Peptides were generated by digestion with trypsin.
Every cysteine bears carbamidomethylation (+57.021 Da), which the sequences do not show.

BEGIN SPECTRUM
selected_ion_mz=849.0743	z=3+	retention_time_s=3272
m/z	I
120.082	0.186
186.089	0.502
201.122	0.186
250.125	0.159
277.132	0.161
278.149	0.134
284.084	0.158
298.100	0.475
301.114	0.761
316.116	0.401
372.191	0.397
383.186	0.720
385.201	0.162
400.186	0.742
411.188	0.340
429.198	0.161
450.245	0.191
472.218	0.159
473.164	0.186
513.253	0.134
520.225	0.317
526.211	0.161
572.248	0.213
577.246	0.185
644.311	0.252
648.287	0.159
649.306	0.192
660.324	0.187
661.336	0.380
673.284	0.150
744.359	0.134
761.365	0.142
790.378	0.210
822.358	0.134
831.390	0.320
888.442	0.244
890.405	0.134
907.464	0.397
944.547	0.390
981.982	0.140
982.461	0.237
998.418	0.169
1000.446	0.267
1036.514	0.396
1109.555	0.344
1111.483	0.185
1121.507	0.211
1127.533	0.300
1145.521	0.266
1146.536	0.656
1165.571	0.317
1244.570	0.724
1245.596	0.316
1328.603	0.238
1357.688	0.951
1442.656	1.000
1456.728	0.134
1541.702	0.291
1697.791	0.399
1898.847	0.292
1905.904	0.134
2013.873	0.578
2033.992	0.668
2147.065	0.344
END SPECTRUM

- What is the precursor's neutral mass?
  2544.201 Da, where the mass equals 3 times (m/z − 1.00728).

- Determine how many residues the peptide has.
  A total of 24 residues.

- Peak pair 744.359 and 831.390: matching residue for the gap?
  The spacing of 87.031 matches serine (S), whose residue mass is 87.032.

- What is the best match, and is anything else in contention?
  1. NADVIAGFEDGVIVEQGSHSELMK	99%

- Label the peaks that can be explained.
  y(12) 1357.688 | b(3) 301.114 | b(4) 400.186 | y(11) 1244.570 | b(2) 186.089 | b(17)-NH3 1697.791 | a(4) 372.191 | y(7) 831.390 | y(10)-H2O 1127.533 | y(10) 1145.521 | y(8) 888.442 | immonium F 120.082 | int DGVI 385.201 | b(3)-NH3 284.084 | y(2) 278.149 | b(5) 513.253 | y(6) 744.359 | y(13) 1456.728